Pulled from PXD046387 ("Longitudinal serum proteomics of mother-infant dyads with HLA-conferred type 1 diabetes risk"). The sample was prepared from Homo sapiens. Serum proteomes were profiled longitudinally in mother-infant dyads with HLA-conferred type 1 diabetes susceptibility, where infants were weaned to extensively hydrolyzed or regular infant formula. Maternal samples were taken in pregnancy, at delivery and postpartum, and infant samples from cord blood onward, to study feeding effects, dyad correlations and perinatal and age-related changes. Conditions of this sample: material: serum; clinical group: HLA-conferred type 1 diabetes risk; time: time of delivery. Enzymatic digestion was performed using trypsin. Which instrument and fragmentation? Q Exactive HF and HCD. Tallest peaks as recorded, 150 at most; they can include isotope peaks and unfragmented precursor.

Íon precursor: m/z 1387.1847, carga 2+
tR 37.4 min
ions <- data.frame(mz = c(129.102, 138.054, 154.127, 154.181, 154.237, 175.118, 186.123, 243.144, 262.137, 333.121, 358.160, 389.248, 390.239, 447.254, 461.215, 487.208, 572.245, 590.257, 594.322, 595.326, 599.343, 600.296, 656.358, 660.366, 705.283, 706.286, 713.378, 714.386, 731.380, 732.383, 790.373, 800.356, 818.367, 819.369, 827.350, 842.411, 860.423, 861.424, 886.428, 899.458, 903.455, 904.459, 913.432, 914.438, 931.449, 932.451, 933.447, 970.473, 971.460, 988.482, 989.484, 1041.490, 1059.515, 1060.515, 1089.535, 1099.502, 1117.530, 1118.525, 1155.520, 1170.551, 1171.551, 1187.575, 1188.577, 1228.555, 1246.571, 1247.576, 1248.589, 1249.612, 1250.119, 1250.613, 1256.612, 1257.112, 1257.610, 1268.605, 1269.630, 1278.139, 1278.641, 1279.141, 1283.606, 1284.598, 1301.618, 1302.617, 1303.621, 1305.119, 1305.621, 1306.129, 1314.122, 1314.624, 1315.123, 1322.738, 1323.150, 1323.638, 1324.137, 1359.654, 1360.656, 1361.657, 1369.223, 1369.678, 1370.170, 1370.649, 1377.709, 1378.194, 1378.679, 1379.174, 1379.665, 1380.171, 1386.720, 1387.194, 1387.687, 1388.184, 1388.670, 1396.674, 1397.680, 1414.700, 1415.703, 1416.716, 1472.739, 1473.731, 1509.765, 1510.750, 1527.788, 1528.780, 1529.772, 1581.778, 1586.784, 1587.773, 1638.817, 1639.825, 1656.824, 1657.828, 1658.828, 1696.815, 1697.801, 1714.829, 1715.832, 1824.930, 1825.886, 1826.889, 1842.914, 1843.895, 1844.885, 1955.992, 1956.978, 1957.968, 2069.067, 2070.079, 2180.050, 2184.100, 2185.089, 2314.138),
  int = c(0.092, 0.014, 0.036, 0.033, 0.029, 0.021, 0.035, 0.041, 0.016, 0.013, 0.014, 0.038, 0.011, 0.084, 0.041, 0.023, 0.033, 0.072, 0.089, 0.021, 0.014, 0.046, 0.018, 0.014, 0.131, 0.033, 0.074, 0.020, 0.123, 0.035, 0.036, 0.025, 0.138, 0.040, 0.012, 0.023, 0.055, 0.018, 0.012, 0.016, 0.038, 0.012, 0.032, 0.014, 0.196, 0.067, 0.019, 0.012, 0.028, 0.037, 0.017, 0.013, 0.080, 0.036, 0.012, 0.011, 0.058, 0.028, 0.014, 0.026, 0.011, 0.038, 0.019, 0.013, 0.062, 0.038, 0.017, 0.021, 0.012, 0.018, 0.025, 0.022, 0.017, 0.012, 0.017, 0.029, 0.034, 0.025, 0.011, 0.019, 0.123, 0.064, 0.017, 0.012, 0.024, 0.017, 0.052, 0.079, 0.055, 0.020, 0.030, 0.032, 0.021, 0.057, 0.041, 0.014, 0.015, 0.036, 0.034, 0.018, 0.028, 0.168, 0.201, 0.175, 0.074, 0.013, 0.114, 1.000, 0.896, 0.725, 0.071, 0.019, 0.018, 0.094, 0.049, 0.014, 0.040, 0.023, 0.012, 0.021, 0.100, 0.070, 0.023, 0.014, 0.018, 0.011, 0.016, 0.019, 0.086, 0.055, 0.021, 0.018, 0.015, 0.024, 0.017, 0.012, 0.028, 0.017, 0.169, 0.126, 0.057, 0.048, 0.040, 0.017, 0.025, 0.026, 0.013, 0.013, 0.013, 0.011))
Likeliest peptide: SMGGKEDLIWELLNQAQEHFGKDK (firm, 99%)
PTMs: none; Precursor error: +0.3 ppm; Intensity explained: 46%; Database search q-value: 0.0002; Order taken from the database: S1-M2, G21-K22
Peak annotations: 262.137 (y2), 447.254 (y4), 594.322 (y5), 731.380 (y6), 860.423 (y7), 988.482 (y8), 1059.515 (y9), 1187.575 (y10), 1301.618 (y11), 1414.700 (y12), 1527.788 (y13), 1656.824 (y14), 1842.914 (y15), 1955.992 (y16), 2069.067 (y17), 2184.100 (y18), 1278.139 (y22++), 333.121 (b4), 461.215 (b5), 590.257 (b6), 705.283 (b7), 818.367 (b8), 931.449 (b9), 1117.530 (b10), 1246.571 (b11), 1359.654 (b12), 1472.739 (b13), 1586.784 (b14), 1714.829 (b15), 2180.050 (b19), 1256.612 (b22++), 1314.122 (b23++), 129.102 (y1-H2O), 842.411 (y7-H2O), 970.473 (y8-H2O), 971.460 (y8-NH3), 1170.551 (y10-NH3), 1283.606 (y11-H2O), 1284.598 (y11-NH3), 1509.765 (y13-H2O), 1510.750 (y13-NH3), 1638.817 (y14-H2O), 1825.886 (y15-NH3), 1269.630 (y22-NH3++), 572.245 (b6-H2O), 800.356 (b8-H2O), 913.432 (b9-H2O), 1228.555 (b11-H2O), 1696.815 (b15-H2O), 1305.119 (b23-H2O++), 1305.621 (b23-NH3++), 790.373 (a8), 903.455 (a9), 1089.535 (a10), 186.123 (int. GK), 243.144 (int. GGK), 358.160 (int. EDL), 595.326 (y5 isotope), 706.286 (b7 isotope), 732.383 (y6 isotope), 819.369 (b8 isotope), 861.424 (y7 isotope), 904.459 (a9 isotope), 914.438 (b9-H2O isotope), 932.451 (b9 isotope), 933.447 (b9 2nd isotope), 989.484 (y8 isotope), 1060.515 (y9 isotope), 1118.525 (b10 isotope), 1171.551 (y10-NH3 isotope), 1188.577 (y10 isotope), 1247.576 (b11 isotope), 1248.589 (b11 2nd isotope), 1257.112 (b22++ isotope), 1257.610 (b22++ 2nd isotope), 1278.641 (y22++ isotope), 1279.141 (y22++ 2nd isotope), 1302.617 (y11 isotope), 1303.621 (y11 2nd isotope), 1306.129 (b23-NH3++ isotope), 1314.624 (b23++ isotope), 1315.123 (b23++ 2nd isotope), 1360.656 (b12 isotope), 1361.657 (b12 2nd isotope), 1415.703 (y12 isotope), 1416.716 (y12 2nd isotope), 1473.731 (b13 isotope), 1528.780 (y13 isotope), 1529.772 (y13 2nd isotope), 1639.825 (y14-H2O isotope), 1657.828 (y14 isotope), 1658.828 (y14 2nd isotope), 1715.832 (b15 isotope), 1826.889 (y15-NH3 isotope), 2070.079 (y17 isotope), 2185.089 (y18 isotope)